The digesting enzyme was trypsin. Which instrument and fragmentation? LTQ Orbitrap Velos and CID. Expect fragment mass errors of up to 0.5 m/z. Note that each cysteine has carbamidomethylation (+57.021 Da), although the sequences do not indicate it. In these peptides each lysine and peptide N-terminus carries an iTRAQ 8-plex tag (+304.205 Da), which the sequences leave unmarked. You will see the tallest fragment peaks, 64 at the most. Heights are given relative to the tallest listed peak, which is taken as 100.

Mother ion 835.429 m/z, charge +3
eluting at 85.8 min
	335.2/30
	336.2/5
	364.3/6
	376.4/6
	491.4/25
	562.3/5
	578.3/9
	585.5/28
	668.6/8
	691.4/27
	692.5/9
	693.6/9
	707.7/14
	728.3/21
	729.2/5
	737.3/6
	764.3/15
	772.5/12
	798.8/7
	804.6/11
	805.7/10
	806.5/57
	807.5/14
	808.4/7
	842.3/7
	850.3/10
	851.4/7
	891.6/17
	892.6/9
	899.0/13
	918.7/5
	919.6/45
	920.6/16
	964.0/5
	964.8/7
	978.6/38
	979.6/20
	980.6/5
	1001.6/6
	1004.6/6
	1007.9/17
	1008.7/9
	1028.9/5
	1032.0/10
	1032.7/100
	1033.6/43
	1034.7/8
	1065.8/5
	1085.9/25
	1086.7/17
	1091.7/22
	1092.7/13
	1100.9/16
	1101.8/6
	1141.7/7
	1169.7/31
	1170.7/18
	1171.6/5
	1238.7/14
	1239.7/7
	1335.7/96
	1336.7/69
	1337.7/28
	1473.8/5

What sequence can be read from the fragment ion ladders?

The precursor's neutral mass is 2503.265 Da, given m/z 835.429 and charge 3+.

y ions in order from the C-terminus, measured from water plus a proton (19.018):
y2 335.2: +316.2 = possibly C(+57.02) + R (order not shown)
y4 578.3: +243.1 = possibly D + Q, or E + N, or G + W, or R + S (order not shown)
y6 804.6: +226.3 = possibly E + P, or L/I + L/I (order not shown)
y8 978.6: +174.0 = a mass that would fit S + S
y9 1091.7: +113.1 = L/I
y10 1238.7: +147.0 = F
y11 1335.7: +97.0 = P
What remains between the final y ion and the whole peptide (MH+)? 1168.6 = a mass that would fit K(+304.21) + K(+304.21), after taking off the terminal +304.21

Beginning at a proton (1.007), read the b ions from the N-terminus:
b1 376.4: +375.4 = A with the terminal +304.21
b2 491.4: +115.0 = D
b3 562.3: +70.9 = A
b5 806.5: +244.2 = possibly D + E, or F + P, or L/I + M, or M(+15.99) + P (order not shown)
b6 919.6: +113.1 = L/I
b7 1032.7: +113.1 = L/I
b8 1169.7: +137.0 = H

Reading, N- to C-terminus: ADA[gap 244.2]LLHPFL[gap 174.0][gap 226.3][gap 243.1][gap 316.2] (unresolved stretches are given as masses). Any L could be I.

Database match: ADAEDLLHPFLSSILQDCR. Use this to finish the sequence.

244.2 Da is ED, whose residues add up to 244.070.
174.0 Da is SS, whose residues add up to 174.064.
226.3 Da is IL, whose residues add up to 226.168.
243.1 Da is QD, whose residues add up to 243.086.
316.2 Da is C(+57.02)R, whose residues add up to 316.132.
Peptide mass: 2503.268 Da (calculated).

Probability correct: 0.99
Ions assigned: 1032.7 is b7 | 1335.7 is y11 | 1336.7 is y11+i | 806.5 is b5 | 919.6 is b6 | 1033.6 is b7+i | 978.6 is y8 | 1169.7 is b8 | 335.2 is y2 | 585.5 is b8(2+) | 691.4 is y5 or b4 | 491.4 is b2 | 1085.9 is b17(2+) | 1091.7 is y9 | 979.6 is y8+i | 1170.7 is b8+i | 891.6 is y7 or a6 | 1007.9 is y17(2+) | 920.6 is b6+i | 764.3 is b11(2+) | 707.7 is b10(2+) | 1238.7 is y10 | 1092.7 is y9+i | 804.6 is y6 | 850.3 is y14(2+) | 578.3 is y4 | 668.6 is y11(2+) | 1239.7 is y10+i | 1141.7 is a8 | 1004.6 is a7 | 376.4 is b1 | 562.3 is b3